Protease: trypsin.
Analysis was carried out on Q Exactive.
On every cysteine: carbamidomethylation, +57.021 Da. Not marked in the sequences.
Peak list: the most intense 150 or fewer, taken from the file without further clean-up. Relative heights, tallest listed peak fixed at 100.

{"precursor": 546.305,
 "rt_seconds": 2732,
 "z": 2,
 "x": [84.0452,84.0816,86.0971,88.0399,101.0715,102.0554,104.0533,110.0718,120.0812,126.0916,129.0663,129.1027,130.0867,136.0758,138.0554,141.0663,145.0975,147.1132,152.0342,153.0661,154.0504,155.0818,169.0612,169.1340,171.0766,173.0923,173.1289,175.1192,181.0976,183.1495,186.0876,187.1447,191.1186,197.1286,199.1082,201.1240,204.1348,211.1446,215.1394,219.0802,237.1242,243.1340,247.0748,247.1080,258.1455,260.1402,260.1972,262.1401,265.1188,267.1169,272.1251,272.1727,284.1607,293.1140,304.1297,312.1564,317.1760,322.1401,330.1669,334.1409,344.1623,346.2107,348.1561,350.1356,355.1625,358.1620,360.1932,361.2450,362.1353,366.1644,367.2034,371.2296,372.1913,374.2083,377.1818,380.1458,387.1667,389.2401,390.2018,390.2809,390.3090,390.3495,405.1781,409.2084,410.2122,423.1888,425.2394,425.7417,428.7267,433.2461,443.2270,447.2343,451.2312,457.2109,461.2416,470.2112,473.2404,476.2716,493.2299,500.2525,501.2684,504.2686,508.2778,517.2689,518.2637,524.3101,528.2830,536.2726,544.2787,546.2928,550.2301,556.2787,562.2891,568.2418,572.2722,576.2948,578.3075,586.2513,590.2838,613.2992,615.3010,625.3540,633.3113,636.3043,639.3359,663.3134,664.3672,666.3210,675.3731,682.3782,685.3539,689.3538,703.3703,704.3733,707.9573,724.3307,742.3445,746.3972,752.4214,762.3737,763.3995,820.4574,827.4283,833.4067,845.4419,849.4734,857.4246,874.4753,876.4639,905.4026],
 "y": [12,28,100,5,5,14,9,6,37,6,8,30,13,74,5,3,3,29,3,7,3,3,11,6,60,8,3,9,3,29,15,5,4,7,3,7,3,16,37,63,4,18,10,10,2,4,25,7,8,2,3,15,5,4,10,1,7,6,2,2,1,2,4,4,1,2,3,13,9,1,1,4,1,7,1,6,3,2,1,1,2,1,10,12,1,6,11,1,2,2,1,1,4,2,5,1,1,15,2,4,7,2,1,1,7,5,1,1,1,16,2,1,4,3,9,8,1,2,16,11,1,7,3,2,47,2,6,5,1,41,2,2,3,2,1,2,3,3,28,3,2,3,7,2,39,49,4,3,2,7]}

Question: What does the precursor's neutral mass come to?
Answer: The expression (m/z − 1.00728) × 2 evaluates to 1090.595 Da.

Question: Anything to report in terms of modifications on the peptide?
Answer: Modifications to report: none.

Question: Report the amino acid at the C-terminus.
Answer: That is lysine (K).

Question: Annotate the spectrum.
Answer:
- 147.11: y1
- 260.20: y2
- 389.24: y3
- 476.27: y4
- 639.34: y5
- 752.42: y6
- 849.47: y7
- 425.24: y7²⁺
- 243.13: b2
- 703.37: b6
- 129.10: y1-H2O
- 130.09: y1-NH3
- 371.23: y3-H2O
- 685.35: b6-H2O
- 215.14: a2
- 675.37: a6
- 312.16: SEI-H2O internal
- 330.17: SEI internal
- 362.14: YSE-H2O internal
- 374.21: PLY internal
- 380.15: YSE internal
- 461.24: PLYS internal
- 493.23: LYSE internal
- 590.28: PLYSE internal
- 84.05: imm. E-H2O
- 84.08: imm. K-NH3
- 86.10: imm. L/I
- 102.06: imm. E
- 136.08: imm. Y
- 425.74: y7²⁺ 13C
- 704.37: b6 13C

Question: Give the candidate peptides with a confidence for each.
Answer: IEPLYSEIK [0.99]
Probable co-eluting peptide: GQYEGFFDK (2+, m/z 545.75): b2 186.09, y2 262.14, y3 409.21, y4 556.28, y5 613.30, y6 742.34, y7 905.40